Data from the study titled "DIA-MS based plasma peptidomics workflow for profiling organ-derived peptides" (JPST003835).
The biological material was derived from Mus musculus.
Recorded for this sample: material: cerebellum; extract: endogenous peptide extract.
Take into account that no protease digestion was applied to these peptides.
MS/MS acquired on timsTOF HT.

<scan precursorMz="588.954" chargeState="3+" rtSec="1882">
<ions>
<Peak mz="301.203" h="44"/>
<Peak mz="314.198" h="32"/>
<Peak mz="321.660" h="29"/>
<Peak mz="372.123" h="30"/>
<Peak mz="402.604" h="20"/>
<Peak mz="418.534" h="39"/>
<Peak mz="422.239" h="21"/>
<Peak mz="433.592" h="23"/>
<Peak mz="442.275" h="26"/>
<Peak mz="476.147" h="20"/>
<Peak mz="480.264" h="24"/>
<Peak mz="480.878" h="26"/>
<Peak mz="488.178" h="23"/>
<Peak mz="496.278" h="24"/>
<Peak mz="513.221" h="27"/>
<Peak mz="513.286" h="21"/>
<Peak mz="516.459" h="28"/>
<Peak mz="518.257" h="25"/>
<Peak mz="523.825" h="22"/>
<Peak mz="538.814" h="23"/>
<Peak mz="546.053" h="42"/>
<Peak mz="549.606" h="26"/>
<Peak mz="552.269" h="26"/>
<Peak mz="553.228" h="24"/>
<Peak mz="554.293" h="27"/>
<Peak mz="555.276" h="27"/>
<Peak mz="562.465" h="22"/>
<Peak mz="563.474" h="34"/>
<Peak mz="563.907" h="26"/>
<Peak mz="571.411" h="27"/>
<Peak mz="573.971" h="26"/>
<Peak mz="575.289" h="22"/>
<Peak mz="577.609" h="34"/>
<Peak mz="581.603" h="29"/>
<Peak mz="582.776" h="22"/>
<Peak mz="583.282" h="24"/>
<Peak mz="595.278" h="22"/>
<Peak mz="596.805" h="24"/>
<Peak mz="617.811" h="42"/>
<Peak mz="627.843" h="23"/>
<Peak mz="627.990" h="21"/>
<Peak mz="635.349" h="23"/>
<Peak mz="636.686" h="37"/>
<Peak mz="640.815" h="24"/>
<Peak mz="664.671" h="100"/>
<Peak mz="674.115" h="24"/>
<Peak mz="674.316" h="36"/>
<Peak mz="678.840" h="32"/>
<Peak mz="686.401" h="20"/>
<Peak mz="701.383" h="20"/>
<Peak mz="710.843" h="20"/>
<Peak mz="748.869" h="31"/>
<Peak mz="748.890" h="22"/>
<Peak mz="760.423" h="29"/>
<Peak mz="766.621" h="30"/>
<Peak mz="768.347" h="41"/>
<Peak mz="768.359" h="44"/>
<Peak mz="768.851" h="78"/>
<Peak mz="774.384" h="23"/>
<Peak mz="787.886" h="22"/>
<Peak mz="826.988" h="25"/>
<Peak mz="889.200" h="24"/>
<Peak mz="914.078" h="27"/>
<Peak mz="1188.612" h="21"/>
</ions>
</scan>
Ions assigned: 768.35 (y_12++); 314.20 (b_5++); 617.81 (b_10++); 674.32 (b_11-H2O++); 583.28 (precursor-NH3+++)
Top hit: TKQRIDEFESMMHL
Estimated confidence: tentative, 60%
Other possibilities: none in contention
Precursor neutral mass: 1763.840 Da